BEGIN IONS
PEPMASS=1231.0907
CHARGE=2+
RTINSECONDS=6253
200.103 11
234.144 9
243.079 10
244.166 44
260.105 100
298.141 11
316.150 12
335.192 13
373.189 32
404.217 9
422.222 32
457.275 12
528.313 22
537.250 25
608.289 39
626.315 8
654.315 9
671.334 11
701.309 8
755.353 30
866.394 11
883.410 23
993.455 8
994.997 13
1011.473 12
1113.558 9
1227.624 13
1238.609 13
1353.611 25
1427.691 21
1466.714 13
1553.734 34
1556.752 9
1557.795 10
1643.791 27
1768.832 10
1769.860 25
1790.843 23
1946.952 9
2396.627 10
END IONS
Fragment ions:
244.17 y2+ +PK
457.28 y5+ +AAA
528.31 y6+ +A
1227.62 y12+
1427.69 y14+ +AE
1556.75 y15+ +E
1643.79 y16+ +S
1790.84 y17+ +F
1946.95 y19+ +GV
316.15 b3+ +LSD
671.33 b7+
298.14 b3-H2O+
654.32 b7-NH3+
Best match: LSDAQGVFSEAENEEVEVAAAAPK (confidence 90%)
Molecular formula: C105H165N27O41
Monoisotopic mass: 2460.1656 Da
Mass error: +0.5 ppm
Explained intensity: 29%
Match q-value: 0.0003
From protein: Type-2 ice-structuring protein (ISP2, B5X7T8)
Stretches of unproven order: L1-D3, A4-Q5, G6-V7, A11-E12, N13-V18, P23-K24

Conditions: Sample: Salmo salar. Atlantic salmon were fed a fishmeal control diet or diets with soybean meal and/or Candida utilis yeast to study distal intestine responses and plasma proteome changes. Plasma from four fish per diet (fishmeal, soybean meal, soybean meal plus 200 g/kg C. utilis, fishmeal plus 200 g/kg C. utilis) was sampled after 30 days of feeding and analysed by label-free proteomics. Sample conditions: material: blood plasma. Protease used: trypsin. Measured on Q Exactive.